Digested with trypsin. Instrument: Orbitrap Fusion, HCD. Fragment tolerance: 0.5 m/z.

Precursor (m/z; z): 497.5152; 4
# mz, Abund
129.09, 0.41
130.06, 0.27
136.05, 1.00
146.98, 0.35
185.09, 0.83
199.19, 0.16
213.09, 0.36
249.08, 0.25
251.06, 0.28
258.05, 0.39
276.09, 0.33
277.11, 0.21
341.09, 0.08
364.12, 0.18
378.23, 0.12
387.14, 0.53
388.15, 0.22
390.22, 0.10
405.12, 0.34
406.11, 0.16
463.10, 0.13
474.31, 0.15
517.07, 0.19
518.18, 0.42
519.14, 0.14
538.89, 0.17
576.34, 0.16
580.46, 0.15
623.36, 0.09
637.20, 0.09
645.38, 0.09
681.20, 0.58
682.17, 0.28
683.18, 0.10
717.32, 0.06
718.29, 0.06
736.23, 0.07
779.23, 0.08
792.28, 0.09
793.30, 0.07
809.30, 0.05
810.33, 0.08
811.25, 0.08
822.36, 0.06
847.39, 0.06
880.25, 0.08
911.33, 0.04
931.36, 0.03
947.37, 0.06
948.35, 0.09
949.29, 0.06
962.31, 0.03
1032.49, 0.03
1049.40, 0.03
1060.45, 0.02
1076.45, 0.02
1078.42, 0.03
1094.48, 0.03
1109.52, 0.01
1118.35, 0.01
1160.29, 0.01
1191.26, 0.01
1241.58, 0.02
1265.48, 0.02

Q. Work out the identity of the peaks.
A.
- 136.05: imm Y
- 185.09: a2
- 681.20: y5
- 518.18: y4
- 129.09: y1-H2O
- 258.05: y2-H2O
- 213.09: b2
- 146.98: y1
- 405.12: y3
- 276.09: y2
- 682.17: y5 isotope
- 538.89: b9++
- 576.34: b5
- 580.46: b10-H2O++
- 519.14: y4 isotope
- 463.10: b4
- 792.28: y6-H2O or b13++
- 948.35: b8
- 341.09: y5++
- 810.33: y6
- 949.29: b8 isotope
- 822.36: y13-H2O++
- 847.39: b14-H2O++
- 911.33: y7
- 931.36: b8-NH3
- 1076.45: b9
- 1265.48: y10-H2O

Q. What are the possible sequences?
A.
- VILHLKEDQTEYLEEK (confidence 0.99)